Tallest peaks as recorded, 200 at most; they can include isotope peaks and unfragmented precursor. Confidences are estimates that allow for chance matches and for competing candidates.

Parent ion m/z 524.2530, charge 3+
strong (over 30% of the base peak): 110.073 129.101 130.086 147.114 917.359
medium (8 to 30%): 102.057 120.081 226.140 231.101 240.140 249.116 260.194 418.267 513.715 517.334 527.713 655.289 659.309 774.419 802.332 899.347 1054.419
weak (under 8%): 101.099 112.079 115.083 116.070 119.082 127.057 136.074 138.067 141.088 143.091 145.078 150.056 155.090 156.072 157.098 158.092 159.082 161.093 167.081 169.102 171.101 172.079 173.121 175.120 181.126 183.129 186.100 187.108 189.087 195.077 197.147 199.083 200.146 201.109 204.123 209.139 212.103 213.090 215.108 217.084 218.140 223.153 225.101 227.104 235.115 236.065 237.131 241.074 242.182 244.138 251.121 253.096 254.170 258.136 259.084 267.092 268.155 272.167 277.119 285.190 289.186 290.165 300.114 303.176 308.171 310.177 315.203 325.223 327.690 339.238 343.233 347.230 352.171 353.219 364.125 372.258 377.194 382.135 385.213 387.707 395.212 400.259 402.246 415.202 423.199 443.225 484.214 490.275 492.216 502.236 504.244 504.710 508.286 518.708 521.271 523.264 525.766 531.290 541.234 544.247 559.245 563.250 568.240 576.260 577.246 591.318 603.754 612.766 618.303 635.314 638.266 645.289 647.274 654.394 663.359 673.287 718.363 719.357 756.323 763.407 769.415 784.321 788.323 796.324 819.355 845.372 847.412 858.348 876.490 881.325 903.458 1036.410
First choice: EESRGNEDHVASIK - 99%
Elemental formula: C63H103N21O26
Mass error: -0.7 ppm
Stretches of unproven order: E1-G5
Interpreted peaks: 129.101 [y1-H2O] | 110.073 [immonium H] | 130.086 [y1-NH3] | 147.114 [y1] | 917.359 [b8] | 418.267 [y4] | 899.347 [b8-H2O] | 517.334 [y5] | 527.713 [b9^2] | 802.332 [b7] | 260.194 [y2] | 1054.419 [b9] | 231.101 [a2] | 518.708 [b9-H2O^2] | 647.274 [b12-H2O^2] | 347.230 [y3] | 1036.410 [b9-H2O] | 654.394 [y6] | 577.246 [b10^2] | 673.287 [b6] | 612.766 [b11^2] | 784.321 [b7-H2O] | 484.214 [b4-H2O] | 568.240 [b10-H2O^2] | 400.259 [y4-H2O] | 769.415 [y7] | 603.754 [b11-H2O^2] | 189.087 [internal ES-CO] | 308.171 [internal HVA] | 415.202 [internal SRGN] | 541.234 [b5-H2O] | 559.245 [b5] | 423.199 [internal DHVA] | 217.084 [internal ES] | 385.213 [y7^2] | 382.135 [internal EDH] | 364.125 [internal EDH-H2O]

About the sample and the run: Source species: Solanum tuberosum. Conditions of this sample: material: tuber tissue. Protease: trypsin. The mass spectrometer was Q Exactive.